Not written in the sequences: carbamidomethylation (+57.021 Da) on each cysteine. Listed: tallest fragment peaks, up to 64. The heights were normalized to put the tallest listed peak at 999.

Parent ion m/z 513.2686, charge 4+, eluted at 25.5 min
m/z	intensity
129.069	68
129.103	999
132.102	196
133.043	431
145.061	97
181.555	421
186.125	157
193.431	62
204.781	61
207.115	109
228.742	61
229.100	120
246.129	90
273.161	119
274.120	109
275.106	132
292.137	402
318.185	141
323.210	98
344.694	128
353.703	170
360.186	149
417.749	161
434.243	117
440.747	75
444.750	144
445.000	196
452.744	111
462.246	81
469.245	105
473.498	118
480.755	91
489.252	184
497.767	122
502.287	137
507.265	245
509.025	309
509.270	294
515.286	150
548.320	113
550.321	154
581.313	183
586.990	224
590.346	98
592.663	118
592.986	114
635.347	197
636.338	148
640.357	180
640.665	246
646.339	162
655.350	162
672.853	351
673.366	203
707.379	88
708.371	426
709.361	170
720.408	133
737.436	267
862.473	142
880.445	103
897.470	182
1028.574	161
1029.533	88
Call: SGKSFKAGVCPPKKSAQCL, 0.99
Mods: only the fixed ones | Molecular formula: C88H148N26O26S2 | Calculated mass: 2049.0500 Da | Error: -2.3 ppm | Intensity explained: 40% | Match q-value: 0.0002 | From protein: Antileukoproteinase (SLPI, P03973) | Protein positions: 26-44 | Precursor neutral mass: 2049.045 Da | Residues whose order the peaks leave open: S1-G2, G8-V9, P11-K13, K14-Q17
Annotation: 132.102 y1, 133.043 imm. C(cam), 145.061 b2, 273.161 b3, 292.137 y2, 318.185 b6^2, 323.210 int. PPK, 344.694 b7-18^2, 353.703 b7^2, 360.186 b4, 434.243 int. SFKA, 489.252 b5-18, 507.265 b5, 509.025 precursor-17^4, 515.286 y14^3, 586.990 b17^3, 635.347 b6, 672.853 b13^2, 708.371 y13^2, 862.473 b9, 880.445 y16-18^2, 1028.574 y9

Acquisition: Taxon: Homo sapiens. Experimental condition: material: tear fluid; extract: endogenous peptides (10 kDa filtrate). Digestion: none; peptides measured without protease treatment. Acquisition: HCD on Orbitrap Eclipse.